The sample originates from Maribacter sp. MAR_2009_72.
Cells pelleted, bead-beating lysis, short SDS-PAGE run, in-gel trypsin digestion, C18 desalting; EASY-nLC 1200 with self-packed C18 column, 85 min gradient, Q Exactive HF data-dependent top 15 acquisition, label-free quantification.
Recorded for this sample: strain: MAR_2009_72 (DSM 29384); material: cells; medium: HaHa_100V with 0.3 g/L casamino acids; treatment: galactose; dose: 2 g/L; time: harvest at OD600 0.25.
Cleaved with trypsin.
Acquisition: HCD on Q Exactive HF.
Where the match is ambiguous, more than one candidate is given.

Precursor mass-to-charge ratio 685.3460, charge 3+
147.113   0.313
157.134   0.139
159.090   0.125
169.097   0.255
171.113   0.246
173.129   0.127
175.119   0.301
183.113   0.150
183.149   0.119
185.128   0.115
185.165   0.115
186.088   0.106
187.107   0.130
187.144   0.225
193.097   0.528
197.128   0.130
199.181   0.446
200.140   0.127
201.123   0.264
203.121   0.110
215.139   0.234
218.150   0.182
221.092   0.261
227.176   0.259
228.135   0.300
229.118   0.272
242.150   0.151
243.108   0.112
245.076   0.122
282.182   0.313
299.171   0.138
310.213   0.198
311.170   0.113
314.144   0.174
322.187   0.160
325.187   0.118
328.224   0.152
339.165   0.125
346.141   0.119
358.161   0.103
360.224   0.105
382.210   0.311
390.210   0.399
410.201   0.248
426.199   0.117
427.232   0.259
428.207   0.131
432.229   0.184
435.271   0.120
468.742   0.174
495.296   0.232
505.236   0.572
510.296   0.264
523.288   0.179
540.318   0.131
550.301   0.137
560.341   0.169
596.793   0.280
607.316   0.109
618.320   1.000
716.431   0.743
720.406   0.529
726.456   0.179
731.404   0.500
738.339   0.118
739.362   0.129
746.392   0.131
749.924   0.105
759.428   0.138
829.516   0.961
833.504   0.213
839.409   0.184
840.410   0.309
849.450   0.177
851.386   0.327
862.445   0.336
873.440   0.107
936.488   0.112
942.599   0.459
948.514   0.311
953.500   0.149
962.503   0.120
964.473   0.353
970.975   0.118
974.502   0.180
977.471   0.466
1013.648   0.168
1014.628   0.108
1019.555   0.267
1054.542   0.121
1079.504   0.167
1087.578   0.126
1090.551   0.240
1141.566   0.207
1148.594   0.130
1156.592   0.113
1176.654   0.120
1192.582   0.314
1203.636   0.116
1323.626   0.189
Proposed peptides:
* LDEIDHQILDMLIDNTR 99%
PTMs: none | Chemical formula: C87H144N24O31S | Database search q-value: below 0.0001 | Source protein: Lrp/AsnC family transcriptional regulator, regulator for asnA, asnC and gidA (SAMN05192540_2944, A0A1H4RRN3) | Residues: 6-22 | Measured neutral mass: 2053.016 Da
Ions assigned: 175.119 y1, 201.123 a2, 229.118 b2, 358.161 b3, 390.210 y3, 426.199 b7++, 505.236 y4, 596.793 b10++, 618.320 y5, 731.404 y6, 851.386 b7, 862.445 y7, 964.473 b8, 970.975 y16++, 977.471 y8, 1090.551 y9, 1192.582 b10, 1203.636 y10, 1323.626 b11